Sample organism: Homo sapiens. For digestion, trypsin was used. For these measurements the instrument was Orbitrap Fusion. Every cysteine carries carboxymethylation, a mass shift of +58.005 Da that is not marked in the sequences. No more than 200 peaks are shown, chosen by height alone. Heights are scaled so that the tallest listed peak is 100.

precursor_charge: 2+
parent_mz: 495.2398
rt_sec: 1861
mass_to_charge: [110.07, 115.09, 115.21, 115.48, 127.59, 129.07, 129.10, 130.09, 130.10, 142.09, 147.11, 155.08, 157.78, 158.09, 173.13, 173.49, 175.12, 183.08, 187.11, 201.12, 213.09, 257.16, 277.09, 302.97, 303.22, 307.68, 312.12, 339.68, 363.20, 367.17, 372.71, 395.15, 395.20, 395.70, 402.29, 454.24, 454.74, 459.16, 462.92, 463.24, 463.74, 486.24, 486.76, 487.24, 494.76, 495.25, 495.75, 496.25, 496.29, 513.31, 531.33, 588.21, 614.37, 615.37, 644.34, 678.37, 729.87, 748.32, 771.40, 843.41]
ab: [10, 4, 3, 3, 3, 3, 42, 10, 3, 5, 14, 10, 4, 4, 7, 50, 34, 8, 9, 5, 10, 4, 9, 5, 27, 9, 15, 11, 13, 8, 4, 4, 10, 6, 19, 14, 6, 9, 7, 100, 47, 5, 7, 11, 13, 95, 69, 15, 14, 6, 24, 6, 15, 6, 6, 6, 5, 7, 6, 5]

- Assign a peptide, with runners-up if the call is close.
  1. [Gln->pyro-Glu]-QAEM[Oxidation]EVKR - very high, 99%

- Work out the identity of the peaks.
  155.08 [a2], 158.09 [y1-NH3], 175.12 [y1], 183.08 [b2], 257.16 [y4-H2O(2+)], 303.22 [y2], 307.68 [y5-CH4SO(2+)], 312.12 [b3], 339.68 [y5(2+)], 395.20 [y6-H2O(2+)], 395.70 [y6-H2O(2+) 13C], 402.29 [y3], 459.16 [b4], 463.24 [precursor-CH4SO(2+)], 463.74 [precursor-CH4SO(2+) 13C], 486.24 [precursor-H2O(2+)], 513.31 [y4-H2O], 531.33 [y4], 588.21 [b5], 614.37 [y5-CH4SO], 615.37 [y5-CH4SO 13C], 678.37 [y5]

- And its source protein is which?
  UBX domain-containing protein 4 (UBXN4, Q92575), residues 302 to 309.

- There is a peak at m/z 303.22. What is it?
  The annotation at m/z 303.22 is y2, which stands for the last 2 residues (KR), charge 1+.

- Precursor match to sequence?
  m/z (calc) = 495.2397; error = +0.3 ppm.

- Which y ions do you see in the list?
  y1, y2, y3, y4 and y5.